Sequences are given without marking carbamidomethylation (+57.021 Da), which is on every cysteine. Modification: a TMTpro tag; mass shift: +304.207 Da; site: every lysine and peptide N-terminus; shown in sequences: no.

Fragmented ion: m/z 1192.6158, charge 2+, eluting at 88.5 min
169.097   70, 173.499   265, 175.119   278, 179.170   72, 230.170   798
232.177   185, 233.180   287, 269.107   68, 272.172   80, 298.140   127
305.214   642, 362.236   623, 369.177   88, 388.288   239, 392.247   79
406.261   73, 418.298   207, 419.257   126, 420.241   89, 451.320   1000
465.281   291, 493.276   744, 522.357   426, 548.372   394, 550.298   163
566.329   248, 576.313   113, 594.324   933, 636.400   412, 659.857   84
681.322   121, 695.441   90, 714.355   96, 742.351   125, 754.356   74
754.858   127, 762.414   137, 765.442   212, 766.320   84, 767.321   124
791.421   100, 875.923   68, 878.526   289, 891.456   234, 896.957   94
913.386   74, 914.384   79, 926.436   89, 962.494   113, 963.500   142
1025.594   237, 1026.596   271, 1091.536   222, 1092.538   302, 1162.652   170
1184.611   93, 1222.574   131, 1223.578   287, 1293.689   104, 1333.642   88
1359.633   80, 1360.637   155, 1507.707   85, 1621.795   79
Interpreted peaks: y1 +K (451.320), y2 +A (522.357), y3 +N (636.400), y4 +E (765.442), y5 +L (878.526), y6 +F (1025.594), y7 +H (1162.652), y8 +M (1293.689), b1 +G (362.236), b2 +M (493.276), b3 +T (594.324), b5 +PA (762.414), b6 +E (891.456), b7 +A (962.494), b8 +E (1091.536), b9 +M (1222.574), b10 +H (1359.633), b3-H2O (576.313), a2 (465.281), a3 (566.329), int PA (169.097), int MH (269.107), int PAE (298.140), int PAEA (369.177), tag ion (305.214), y6 iso1 (1026.596), b8 iso1 (1092.538)
Candidate peptides:
- GMTPAEAEMHFLENAK (confident)
Monoisotopic mass: 2383.2161 Da
Error: +0.4 ppm
Matched intensity: 59%
Backbone bonds with an ion: 14 of 15
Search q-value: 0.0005
Observed mass: 2383.217 Da
Order taken from the database: P4-A5

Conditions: Species sampled: Rattus norvegicus. Sample conditions: material: whole brain. Protein cleavage by trypsin. Acquisition: HCD on Orbitrap Fusion.